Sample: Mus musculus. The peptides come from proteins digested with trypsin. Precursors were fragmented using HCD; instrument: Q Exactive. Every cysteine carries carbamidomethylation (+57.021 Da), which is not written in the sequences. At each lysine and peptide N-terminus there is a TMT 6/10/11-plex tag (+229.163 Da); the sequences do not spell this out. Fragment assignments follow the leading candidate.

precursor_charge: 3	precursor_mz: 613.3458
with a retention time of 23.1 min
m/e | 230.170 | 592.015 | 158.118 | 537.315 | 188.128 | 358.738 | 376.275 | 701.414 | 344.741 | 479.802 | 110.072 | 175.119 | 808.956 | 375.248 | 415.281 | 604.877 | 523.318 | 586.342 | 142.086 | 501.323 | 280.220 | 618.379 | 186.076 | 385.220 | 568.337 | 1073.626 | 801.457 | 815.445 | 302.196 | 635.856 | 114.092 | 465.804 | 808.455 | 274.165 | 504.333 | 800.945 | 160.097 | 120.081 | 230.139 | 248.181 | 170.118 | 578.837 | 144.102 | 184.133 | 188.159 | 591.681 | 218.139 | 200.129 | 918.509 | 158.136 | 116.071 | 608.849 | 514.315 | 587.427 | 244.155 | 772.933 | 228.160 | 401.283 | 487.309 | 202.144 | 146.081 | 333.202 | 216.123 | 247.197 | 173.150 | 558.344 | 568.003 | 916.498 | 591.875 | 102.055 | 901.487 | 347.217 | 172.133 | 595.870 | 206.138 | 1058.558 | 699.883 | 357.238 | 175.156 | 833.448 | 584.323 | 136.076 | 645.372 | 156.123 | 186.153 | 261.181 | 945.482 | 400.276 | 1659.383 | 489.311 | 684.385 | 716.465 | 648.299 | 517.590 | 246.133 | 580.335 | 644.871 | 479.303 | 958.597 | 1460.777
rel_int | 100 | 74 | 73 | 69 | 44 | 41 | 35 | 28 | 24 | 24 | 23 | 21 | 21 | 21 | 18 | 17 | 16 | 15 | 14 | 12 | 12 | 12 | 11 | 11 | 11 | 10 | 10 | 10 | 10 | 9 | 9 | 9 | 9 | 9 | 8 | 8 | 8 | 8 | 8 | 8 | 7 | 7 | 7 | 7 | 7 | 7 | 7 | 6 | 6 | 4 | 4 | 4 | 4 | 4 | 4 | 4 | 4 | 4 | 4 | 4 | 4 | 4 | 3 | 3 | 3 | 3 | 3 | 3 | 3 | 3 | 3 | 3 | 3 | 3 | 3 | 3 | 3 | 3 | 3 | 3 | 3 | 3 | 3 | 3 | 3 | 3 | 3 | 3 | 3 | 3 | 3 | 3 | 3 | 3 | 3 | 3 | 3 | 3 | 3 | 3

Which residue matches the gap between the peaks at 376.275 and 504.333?
Here the gap is 128.058, a match for glutamine (Q) with its residue mass of 128.059.

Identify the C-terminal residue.
The residue is lysine (K).

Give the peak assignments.
y1 = 376.28, y2 = 504.33, y3 = 618.38, b1 = 587.43, b2 = 716.47, b2++ = 358.74, b3++ = 415.28, b4 = 958.60, b4++ = 479.80, b5 = 1073.63, b5++ = 537.32, y2-NH3 = 487.31, y2-NH3++ = 244.16, y4-CH4SO = 701.41, y6-CH4SO = 945.48, prec-CH4SO+++ = 592.02, immonium E = 102.06, whole tag = 230.17

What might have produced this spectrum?
1. KELEDM[+15.9949]NQK - 99%

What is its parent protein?
Troponin I, fast skeletal muscle (Tnni2, P13412), residues 91 to 99.

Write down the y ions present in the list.
y1, y2 and y3.